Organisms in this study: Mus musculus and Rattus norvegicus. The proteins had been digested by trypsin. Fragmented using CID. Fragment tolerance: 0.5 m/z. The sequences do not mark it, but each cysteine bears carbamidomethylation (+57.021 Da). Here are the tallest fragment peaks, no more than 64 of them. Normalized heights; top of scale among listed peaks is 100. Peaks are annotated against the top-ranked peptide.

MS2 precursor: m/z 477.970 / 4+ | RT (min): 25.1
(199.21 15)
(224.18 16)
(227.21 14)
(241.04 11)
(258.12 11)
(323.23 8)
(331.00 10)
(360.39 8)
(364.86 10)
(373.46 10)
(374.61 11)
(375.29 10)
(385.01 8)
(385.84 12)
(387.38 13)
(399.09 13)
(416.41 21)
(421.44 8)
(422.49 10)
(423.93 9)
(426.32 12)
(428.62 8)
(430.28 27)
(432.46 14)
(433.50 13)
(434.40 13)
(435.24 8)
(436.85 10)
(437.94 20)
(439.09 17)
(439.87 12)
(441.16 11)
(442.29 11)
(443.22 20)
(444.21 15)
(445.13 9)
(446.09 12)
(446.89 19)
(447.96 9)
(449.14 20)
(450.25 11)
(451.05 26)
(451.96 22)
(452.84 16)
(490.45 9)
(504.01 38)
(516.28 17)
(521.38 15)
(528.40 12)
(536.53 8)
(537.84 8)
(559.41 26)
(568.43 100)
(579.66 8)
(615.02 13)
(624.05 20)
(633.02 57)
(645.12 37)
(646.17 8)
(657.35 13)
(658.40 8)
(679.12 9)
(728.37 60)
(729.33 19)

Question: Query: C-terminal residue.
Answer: Lysine [K].

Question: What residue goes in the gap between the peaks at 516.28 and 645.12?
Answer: The gap is 128.84, which matches glutamate (E), residue mass 129.04.

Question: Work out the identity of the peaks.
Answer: 568.43 (y10^2); 633.02 (y11^2); 504.01 (y9^2); 645.12 (b5); 516.28 (b4); 258.12 (b2); 323.23 (b5^2); 646.17 (b5 iso1)

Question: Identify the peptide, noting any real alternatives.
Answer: KEEEEEEEEASKEVSK 99%

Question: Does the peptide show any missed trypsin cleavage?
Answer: The enzyme failed to cut after K1 and K12, giving a count of 2.

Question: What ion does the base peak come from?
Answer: The ion at m/z 568.43 is y10^2, corresponding to the last 10 residues (EEEASKEVSK), charge 2+.

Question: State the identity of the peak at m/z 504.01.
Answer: The identity of the m/z 504.01 peak is y9^2: the last 9 residues (EEASKEVSK), charge 2+.

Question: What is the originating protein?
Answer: Alpha-internexin (Ina, P46660, Mus musculus), residues 448 to 463.